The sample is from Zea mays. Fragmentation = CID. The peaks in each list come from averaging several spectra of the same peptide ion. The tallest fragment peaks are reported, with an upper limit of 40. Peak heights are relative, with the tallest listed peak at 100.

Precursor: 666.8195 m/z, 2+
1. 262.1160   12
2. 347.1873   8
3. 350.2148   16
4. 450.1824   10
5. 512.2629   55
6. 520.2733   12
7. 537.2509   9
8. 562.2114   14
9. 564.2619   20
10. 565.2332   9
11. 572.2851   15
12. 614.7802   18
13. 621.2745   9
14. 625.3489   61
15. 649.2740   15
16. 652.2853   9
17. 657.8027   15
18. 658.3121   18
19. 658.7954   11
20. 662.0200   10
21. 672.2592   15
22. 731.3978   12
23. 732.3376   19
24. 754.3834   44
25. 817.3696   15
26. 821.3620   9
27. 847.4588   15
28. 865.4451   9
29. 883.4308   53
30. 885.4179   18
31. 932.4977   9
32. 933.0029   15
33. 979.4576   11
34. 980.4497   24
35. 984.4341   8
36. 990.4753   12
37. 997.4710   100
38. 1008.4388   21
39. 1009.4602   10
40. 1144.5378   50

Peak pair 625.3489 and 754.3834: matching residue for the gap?
The gap comes to 129.0345. The residue that fits is glutamate (E), residue mass 129.0426.

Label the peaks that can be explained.
int. FN 262.1160
b4 450.1824
y4 512.2629
b5-17 562.2114
y9-17(2+) 564.2619
y10-17(2+) 614.7802
y5 625.3489
precursor-18(2+) 657.8027
precursor-17(2+) 658.3121
y6 754.3834
b7 821.3620
y7 883.4308
y8-18 979.4576
y8-17 980.4497
b8 984.4341
y8 997.4710
y9 1144.5378

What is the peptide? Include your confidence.
- STFNEEIYTTK: 99%